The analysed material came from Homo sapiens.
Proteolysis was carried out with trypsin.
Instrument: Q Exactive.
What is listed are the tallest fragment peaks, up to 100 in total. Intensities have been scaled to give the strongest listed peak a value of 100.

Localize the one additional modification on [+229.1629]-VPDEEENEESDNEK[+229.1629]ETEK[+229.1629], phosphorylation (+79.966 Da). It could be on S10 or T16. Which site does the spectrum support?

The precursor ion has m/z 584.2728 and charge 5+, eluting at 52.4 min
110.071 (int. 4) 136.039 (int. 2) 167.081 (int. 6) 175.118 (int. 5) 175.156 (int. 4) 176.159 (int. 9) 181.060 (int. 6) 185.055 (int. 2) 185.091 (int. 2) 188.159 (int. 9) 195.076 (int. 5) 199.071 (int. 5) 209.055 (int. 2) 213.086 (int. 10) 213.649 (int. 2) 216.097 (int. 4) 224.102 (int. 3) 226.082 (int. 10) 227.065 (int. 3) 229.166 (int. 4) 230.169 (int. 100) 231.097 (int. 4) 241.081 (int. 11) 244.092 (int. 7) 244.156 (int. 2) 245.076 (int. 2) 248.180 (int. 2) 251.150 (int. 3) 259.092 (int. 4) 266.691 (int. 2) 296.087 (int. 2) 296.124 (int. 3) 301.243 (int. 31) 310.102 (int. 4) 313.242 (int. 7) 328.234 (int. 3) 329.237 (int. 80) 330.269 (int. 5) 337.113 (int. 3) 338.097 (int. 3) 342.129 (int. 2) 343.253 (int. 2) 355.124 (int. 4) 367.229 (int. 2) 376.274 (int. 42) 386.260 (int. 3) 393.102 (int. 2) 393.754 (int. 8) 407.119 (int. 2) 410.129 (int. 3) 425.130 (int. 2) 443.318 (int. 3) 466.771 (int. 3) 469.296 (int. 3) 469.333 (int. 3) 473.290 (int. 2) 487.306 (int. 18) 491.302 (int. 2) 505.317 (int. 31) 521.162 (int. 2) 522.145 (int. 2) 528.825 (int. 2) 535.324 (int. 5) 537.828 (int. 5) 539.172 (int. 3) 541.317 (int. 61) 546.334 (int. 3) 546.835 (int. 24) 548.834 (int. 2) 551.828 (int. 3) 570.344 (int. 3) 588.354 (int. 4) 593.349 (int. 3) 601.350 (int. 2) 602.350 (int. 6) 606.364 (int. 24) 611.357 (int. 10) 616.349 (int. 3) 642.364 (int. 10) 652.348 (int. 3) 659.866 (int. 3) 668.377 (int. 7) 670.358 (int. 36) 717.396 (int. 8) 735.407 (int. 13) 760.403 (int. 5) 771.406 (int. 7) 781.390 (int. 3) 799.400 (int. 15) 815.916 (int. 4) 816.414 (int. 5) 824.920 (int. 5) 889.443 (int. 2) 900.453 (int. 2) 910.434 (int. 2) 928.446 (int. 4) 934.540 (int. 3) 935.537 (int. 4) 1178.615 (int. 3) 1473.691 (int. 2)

The modification is assigned to S10: [+229.1629]-VPDEEENEES[+79.9663]DNEK[+229.1629]ETEK[+229.1629]. S10 fits y5^2 at 546.835, y3 at 606.364 and y4 at 735.407; the alternative, T16, fails to.

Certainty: 0.99
Interpreted peaks: 230.169 (whole tag) | 329.237 (b1) | 541.317 (b3) | 376.274 (y1) | 670.358 (b4) | 505.317 (y2) | 301.243 (a1) | 606.364 (y3) | 546.835 (y5^2) | 487.306 (y2-18) | 799.400 (b5) | 735.407 (y4) | 241.081 (internal-EE-18) | 213.086 (internal-PD) | 611.357 (y6^2) | 226.082 (internal-EN-18) | 642.364 (a4) | 717.396 (y4-18) | 668.377 (y7^2) | 244.092 (internal-EN) | 771.406 (a5) | 602.350 (y6-18^2) | 824.920 (y10-98^2) | 760.403 (y9-98^2) | 537.828 (y5-18^2) | 259.092 (internal-EE) | 231.097 (internal-ET) | 588.354 (y3-18) | 928.446 (b6) | 216.097 (internal-EN-28) | 616.349 (internal-EK[+229.1629]E) | 652.348 (b4-18) | 659.866 (y7-17^2) | 781.390 (b5-18) | 227.065 (internal-DE-18) | 244.156 (y2-18^2) | 601.350 (internal-NEK[+229.1629]) | 245.076 (internal-DE) | 185.091 (internal-PD-28) | 910.434 (b6-18) | 889.443 (y11-98^2) | 342.129 (internal-PDE) | 900.453 (a6)